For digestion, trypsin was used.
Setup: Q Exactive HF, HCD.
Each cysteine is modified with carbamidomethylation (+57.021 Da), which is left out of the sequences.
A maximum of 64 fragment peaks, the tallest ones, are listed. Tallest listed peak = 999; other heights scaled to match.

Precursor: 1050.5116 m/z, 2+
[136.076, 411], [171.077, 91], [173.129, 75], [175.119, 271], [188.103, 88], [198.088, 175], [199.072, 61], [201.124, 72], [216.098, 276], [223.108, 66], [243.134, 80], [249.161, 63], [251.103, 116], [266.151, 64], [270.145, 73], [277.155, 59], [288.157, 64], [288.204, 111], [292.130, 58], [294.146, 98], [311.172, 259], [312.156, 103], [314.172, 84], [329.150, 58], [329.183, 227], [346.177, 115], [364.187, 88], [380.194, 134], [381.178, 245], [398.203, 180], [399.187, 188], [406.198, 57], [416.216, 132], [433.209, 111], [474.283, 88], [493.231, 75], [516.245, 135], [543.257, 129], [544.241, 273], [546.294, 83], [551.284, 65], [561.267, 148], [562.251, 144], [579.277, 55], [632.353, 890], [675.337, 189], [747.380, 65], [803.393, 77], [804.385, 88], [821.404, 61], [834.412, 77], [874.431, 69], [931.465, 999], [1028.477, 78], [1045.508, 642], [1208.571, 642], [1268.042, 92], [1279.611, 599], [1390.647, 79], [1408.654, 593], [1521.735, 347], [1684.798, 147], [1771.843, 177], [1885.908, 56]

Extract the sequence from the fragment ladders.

With m/z 1050.5116 and charge 2+, the precursor has a neutral mass of 2099.009 Da.

Reading the y ions from the C-terminus, with water plus a proton (19.018) as the start:
y1 175.119: +156.101 = R
y2 288.204: +113.085 = L/I
y3 474.283: +186.079 = W
y5 632.353: +158.070 = a gap, perhaps A + S, or G + T
y6 747.380: +115.027 = D
y7 834.412: +87.032 = S
y8 931.465: +97.053 = P
y9 1045.508: +114.043 = N
y10 1208.571: +163.063 = Y
y11 1279.611: +71.040 = A
y12 1408.654: +129.043 = E
y13 1521.735: +113.081 = L/I
y14 1684.798: +163.063 = Y
y15 1771.843: +87.045 = S
The last y ion falls 328.17 short of MH+, which corresponds to residues not identified by this step

b-ion ladder, read starting at the N-terminus, from a single proton (1.007):
b2 216.098: +215.091 = a gap, perhaps N + T, or Q + S
b3 329.183: +113.085 = L/I
b4 416.216: +87.033 = S
b5 579.277: +163.061 = Y
b7 821.404: +242.127 = a gap, perhaps E + L/I, or K + N

The steps fix (215.091 Da)LSYLEAYNPSD(158.070 Da)WLR, where a mass stands for residues that they leave open. Read L as L or I.

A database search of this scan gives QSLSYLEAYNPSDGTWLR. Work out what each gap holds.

215.091 Da is QS, whose residues add up to 215.091.
158.070 Da is GT, whose residues add up to 158.069.
The peptide's calculated mass is 2098.996 Da.

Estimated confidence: 99%
Marked peaks:
y1+: 175.12
y2+: 288.20
y3+: 474.28
y5+: 632.35
y6+: 747.38
y7+: 834.41
y8+: 931.47
y9+: 1045.51
y10+: 1208.57
y11+: 1279.61
y12+: 1408.65
y13+: 1521.74
y14+: 1684.80
y15+: 1771.84
b2+: 216.10
b3+: 329.18
b4+: 416.22
b5+: 579.28
b7+: 821.40
y9-NH3+: 1028.48
y12-H2O+: 1390.65
b2-H2O+: 198.09
b2-NH3+: 199.07
b3-H2O+: 311.17
b3-NH3+: 312.16
b4-H2O+: 398.20
b4-NH3+: 399.19
b5-H2O+: 561.27
b5-NH3+: 562.25
b6-NH3+: 675.34
b7-H2O+: 803.39
b7-NH3+: 804.39
b8-H2O+: 874.43
a2+: 188.10
a5+: 551.28
internal-SL-CO: 173.13
internal-SL: 201.12
internal-SY-CO: 223.11
internal-LE: 243.13
internal-YL-CO: 249.16
internal-SY: 251.10
internal-SLS-H2O: 270.15
internal-YL: 277.16
internal-SLS: 288.16
internal-LEA: 314.17
internal-LSY-H2O: 346.18
internal-LSY: 364.19
internal-YLE: 406.20
internal-SYLE: 493.23
imm(Y): 136.08